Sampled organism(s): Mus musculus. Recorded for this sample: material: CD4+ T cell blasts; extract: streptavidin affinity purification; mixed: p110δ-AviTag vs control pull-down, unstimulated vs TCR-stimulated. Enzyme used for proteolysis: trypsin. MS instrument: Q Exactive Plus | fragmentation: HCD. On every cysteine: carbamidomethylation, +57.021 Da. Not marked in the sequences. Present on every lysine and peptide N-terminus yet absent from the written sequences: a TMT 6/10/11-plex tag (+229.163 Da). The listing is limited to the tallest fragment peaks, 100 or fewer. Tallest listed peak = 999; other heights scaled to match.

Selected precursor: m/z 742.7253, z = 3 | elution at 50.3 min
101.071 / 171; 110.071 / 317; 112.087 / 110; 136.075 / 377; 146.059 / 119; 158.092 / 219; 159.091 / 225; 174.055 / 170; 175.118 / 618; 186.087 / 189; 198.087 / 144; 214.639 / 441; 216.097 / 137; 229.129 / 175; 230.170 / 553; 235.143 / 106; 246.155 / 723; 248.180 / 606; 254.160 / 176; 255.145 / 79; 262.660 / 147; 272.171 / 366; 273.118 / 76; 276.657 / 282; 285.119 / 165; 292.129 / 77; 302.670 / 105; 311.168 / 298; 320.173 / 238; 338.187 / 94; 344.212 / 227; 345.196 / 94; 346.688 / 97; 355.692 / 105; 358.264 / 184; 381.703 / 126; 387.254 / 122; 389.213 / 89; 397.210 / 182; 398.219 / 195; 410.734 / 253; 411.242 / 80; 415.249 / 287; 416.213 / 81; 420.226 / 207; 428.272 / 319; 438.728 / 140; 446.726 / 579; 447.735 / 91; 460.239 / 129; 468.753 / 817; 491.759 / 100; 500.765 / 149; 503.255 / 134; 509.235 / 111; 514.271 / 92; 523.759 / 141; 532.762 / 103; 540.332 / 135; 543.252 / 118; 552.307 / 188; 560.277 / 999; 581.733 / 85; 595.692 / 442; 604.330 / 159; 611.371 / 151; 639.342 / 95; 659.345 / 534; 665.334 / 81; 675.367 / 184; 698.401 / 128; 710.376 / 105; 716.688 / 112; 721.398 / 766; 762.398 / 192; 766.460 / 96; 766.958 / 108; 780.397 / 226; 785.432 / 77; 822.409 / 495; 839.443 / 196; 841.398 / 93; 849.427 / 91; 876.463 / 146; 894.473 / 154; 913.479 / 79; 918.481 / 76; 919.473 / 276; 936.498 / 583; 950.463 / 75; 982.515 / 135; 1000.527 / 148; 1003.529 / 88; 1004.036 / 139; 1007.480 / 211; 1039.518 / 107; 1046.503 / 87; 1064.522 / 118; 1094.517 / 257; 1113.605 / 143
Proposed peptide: M[Oxidation]VQASSQSLLPPAQDRPR
Probability correct: 90%
Close rivals: none
Mods: oxidation on M1; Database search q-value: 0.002; Protein match: Serine/arginine repetitive matrix protein 2 (Srrm2, Q8BTI8); Position in protein: 2386-2403; Protein's organism: Mus musculus; Measured neutral mass: 2225.154 Da
Matched peaks: 101.071 = immonium Q, 112.087 = immonium R-NH3, 158.092 = y1-NH3, 175.118 = y1, 214.639 = y3(2+), 230.170 = intact tag, 254.160 = y2-H2O, 255.145 = y2-NH3, 272.171 = y2, 411.242 = y3-NH3, 416.213 = internal-SQSL, 420.226 = y7(2+), 428.272 = y3, 460.239 = y8-NH3(2+), 468.753 = y8(2+), 509.235 = internal-PPAQD, 540.332 = b3-CH4SO, 604.330 = b3, 611.371 = b4-CH4SO, 665.334 = internal-PPAQDR, 675.367 = b4, 698.401 = b5-CH4SO, 721.398 = p-CH4SO(3+), 762.398 = b5, 785.432 = b6-CH4SO, 839.443 = y7, 849.427 = b6, 918.481 = y8-H2O, 919.473 = y8-NH3, 936.498 = y8, 1000.527 = b8-CH4SO, 1046.503 = b8-H2O, 1064.522 = b8, 1113.605 = b9-CH4SO